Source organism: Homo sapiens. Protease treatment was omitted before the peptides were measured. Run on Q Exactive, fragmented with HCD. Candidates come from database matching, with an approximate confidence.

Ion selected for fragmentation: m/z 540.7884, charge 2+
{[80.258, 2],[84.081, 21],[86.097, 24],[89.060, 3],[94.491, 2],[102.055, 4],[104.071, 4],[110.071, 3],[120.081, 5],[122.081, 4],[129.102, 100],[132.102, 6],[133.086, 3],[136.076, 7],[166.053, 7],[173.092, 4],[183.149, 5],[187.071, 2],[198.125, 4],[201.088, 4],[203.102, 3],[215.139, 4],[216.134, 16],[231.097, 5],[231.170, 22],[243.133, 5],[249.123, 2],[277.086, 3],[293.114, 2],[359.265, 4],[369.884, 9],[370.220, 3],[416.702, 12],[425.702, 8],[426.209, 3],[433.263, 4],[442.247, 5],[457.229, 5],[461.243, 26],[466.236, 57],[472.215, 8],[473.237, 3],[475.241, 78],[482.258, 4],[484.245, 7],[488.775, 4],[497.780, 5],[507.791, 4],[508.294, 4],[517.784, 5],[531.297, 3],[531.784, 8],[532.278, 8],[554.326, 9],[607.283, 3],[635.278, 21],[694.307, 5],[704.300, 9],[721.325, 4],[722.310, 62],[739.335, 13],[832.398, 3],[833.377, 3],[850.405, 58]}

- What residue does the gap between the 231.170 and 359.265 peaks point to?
  The separation is 128.095, consistent with lysine (K) at residue mass 128.095.

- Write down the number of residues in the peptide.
  It has 9 residues.

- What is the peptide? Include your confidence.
  REGEYSKVL
Confidence: 99%

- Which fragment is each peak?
  475.241 (b8^2+), 722.310 (b6), 850.405 (b7), 466.236 (b8-18^2+), 86.097 (imm(L/I)), 231.170 (y2), 84.081 (imm(K-17)), 635.278 (b5), 216.134 (int(SK)), 416.702 (b7-18^2+), 704.300 (b6-18), 531.784 (p-18^2+), 532.278 (p-17^2+), 425.702 (b7^2+), 472.215 (b4), 136.076 (imm(Y)), 132.102 (y1), 198.125 (int(SK-18)), 359.265 (y3), 102.055 (imm(E)), 215.139 (y4-17^2+), 607.283 (a5), 833.377 (b7-17), 832.398 (b7-18), 187.071 (int(EG)), 293.114 (int(EY))